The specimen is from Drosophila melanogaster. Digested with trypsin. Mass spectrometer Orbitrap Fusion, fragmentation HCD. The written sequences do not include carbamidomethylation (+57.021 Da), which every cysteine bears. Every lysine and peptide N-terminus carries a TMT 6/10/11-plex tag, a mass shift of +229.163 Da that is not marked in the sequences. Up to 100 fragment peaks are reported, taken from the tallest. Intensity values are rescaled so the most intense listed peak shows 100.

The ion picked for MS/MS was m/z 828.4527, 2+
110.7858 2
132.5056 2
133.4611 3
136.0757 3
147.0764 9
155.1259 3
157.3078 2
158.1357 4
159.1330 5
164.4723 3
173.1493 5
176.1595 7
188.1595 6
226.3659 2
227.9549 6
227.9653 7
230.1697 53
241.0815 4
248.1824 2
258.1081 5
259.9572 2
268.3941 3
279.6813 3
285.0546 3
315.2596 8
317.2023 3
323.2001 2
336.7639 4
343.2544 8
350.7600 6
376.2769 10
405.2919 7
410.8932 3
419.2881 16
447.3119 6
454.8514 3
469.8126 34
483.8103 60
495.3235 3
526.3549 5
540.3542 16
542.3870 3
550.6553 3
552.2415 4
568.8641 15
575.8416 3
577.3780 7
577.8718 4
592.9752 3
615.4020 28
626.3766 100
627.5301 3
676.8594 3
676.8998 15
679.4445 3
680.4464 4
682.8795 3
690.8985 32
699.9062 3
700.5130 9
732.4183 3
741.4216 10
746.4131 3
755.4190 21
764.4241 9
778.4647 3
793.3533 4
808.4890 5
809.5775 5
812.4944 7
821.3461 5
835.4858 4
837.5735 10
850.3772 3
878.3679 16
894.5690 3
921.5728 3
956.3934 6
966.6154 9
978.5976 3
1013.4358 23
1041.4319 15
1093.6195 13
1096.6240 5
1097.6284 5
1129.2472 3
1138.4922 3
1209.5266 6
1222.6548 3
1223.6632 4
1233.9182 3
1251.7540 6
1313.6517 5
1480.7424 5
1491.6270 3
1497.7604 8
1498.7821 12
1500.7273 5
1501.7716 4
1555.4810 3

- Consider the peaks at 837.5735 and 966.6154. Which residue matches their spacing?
  The residue matching the gap of 129.0419 is glutamate (E), residue mass 129.0426.

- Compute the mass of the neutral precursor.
  M = (m/z − 1.00728) × 2 = 1654.891 Da.

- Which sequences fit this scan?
  IKHELGDEEQ (confident)

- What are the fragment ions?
  147.08 → y1
230.17 → intact tag
258.11 → y2-H2O
315.26 → a1
343.25 → b1
540.35 → b5++
568.86 → b6++
626.38 → b7++
690.90 → b8++
700.51 → b2
746.41 → b9-H2O++
755.42 → b9++
809.58 → a3
837.57 → b3
956.39 → y8
966.62 → b4
1251.75 → b7
1313.65 → y9

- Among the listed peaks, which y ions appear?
  y1, y8 and y9.